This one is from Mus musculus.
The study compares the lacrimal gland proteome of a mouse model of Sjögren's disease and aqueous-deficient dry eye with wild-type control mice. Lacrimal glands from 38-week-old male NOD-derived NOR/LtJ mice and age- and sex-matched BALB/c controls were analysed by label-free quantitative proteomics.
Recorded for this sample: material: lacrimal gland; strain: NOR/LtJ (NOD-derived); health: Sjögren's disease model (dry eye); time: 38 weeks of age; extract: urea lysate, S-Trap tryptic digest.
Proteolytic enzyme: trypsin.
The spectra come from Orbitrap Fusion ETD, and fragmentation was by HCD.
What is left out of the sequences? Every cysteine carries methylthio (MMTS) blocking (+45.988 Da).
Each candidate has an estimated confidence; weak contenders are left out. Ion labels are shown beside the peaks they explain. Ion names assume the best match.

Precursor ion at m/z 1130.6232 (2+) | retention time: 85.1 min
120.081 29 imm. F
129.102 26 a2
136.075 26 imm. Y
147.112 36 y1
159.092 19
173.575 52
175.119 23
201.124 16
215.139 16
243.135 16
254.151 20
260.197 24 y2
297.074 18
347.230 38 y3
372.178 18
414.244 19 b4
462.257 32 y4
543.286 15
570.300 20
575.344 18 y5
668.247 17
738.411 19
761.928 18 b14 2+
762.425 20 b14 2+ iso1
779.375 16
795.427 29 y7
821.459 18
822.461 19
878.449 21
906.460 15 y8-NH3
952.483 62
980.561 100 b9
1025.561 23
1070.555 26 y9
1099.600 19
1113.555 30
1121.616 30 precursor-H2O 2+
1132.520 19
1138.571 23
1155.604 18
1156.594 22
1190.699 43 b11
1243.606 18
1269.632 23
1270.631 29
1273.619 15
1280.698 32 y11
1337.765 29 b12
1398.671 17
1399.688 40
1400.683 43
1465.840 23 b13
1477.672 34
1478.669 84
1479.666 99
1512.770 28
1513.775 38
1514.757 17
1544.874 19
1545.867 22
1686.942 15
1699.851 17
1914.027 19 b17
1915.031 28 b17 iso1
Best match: VGTRPINLEPIFQGYIDSLK
How sure: 99%
Theoretical neutral mass: 2259.2263 Da | Error: +2.4 ppm | Bonds covered: 11 of 19 | From protein: Keratin, type II cytoskeletal 2 epidermal (KRT2, P35908)